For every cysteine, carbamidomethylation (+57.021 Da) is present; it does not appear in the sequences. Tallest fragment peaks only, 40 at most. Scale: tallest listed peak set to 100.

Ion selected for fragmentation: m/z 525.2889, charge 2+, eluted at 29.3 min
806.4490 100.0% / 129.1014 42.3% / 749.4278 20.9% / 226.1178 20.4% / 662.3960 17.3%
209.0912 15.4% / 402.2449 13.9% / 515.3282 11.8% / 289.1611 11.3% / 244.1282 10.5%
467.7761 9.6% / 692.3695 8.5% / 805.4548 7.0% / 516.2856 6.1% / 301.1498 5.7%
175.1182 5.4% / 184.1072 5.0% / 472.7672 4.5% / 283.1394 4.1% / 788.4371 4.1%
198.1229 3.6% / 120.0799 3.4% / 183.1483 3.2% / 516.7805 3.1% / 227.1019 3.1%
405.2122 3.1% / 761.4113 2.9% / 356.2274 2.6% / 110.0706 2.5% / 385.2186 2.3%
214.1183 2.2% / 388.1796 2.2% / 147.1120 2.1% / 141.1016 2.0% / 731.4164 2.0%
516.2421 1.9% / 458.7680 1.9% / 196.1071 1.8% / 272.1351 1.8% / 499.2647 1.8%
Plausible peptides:
  DKGSFLIGGR, 99%
Monoisotopic mass: 1048.5665 Da; Intensity explained: 71%; Cleavages seen: 8 of 9; Protein: isocitrate dehydrogenase (NADP(+)) (Fjoh_2180, A5FHV3); Organism: Flavobacterium johnsoniae; Order taken from the database: none
Fragment matches:
120.0799: immonium F
175.1182: y(1)+
226.1178: b(2)-H2O+
227.1019: b(2)-NH3+
244.1282: b(2)+
272.1351: y(3)-NH3+
283.1394: b(3)-H2O+
289.1611: y(3)+
301.1498: b(3)+
385.2186: y(4)-NH3+
388.1796: b(4)+
402.2449: y(4)+
405.2122: int. GSFL
458.7680: y(9)-H2O++
467.7761: y(9)++
515.3282: y(5)+
516.2856: parent-H2O++
516.7805: parent-NH3++
662.3960: y(6)+
731.4164: y(7)-H2O+
749.4278: y(7)+
761.4113: b(7)+
788.4371: y(8)-H2O+
806.4490: y(8)+

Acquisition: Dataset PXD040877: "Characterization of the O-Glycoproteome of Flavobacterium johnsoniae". Sample: Flavobacterium johnsoniae UW101. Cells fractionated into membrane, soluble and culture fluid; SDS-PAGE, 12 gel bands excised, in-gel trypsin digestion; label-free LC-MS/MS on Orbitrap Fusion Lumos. Experimental condition: strain: UW101; extract: SDS-PAGE gel bands, trypsin digest. Proteolysis: trypsin. Instrument of acquisition: Orbitrap Fusion Lumos.